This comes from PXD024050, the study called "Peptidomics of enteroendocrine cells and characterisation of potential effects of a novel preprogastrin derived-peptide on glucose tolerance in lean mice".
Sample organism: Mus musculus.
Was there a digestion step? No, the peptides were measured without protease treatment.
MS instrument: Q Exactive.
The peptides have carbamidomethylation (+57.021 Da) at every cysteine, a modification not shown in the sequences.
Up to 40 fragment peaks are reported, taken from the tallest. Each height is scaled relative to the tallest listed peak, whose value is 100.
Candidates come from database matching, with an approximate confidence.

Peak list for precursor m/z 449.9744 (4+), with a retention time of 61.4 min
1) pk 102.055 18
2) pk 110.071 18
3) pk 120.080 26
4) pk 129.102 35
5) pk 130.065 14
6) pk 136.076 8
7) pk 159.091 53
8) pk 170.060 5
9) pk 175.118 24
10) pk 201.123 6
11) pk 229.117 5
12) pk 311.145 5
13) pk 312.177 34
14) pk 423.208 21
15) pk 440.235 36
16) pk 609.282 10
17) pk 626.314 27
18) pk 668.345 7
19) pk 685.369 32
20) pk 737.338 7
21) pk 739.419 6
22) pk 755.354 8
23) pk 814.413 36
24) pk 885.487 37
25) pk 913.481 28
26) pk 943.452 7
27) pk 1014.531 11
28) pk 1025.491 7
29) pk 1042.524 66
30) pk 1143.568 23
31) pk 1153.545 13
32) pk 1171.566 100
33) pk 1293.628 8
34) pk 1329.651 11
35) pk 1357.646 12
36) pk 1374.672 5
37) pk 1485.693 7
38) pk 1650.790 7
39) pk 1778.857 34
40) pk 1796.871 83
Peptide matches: {"RRKEDEVEEWQHR": "99%"}
Monoisotopic mass: 1795.8714 Da
Mass error: -1.6 ppm
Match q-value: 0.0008
From protein: Ezrin (Ezr, P26040)
Residues: 436-448
Organism: Mus musculus
Measured neutral mass: 1795.868 Da
Peaks accounted for:
E immonium 102.055
H immonium 110.071
W immonium 159.091
y(1)+ 175.118
internal EV-CO 201.123
internal EV 229.117
y(2)+ 312.177
y(3)-NH3+ 423.208
y(3)+ 440.235
y(4)-NH3+ 609.282
y(4)+ 626.314
b(5)-NH3+ 668.345
b(5)+ 685.369
y(5)-H2O+ 737.338
y(5)+ 755.354
b(6)+ 814.413
a(7)+ 885.487
b(7)+ 913.481
a(8)+ 1014.531
b(8)-NH3+ 1025.491
b(8)+ 1042.524
a(9)+ 1143.568
b(9)-H2O+ 1153.545
b(9)+ 1171.566
a(10)+ 1329.651
b(10)+ 1357.646
b(11)+ 1485.693
precursor+ 1796.871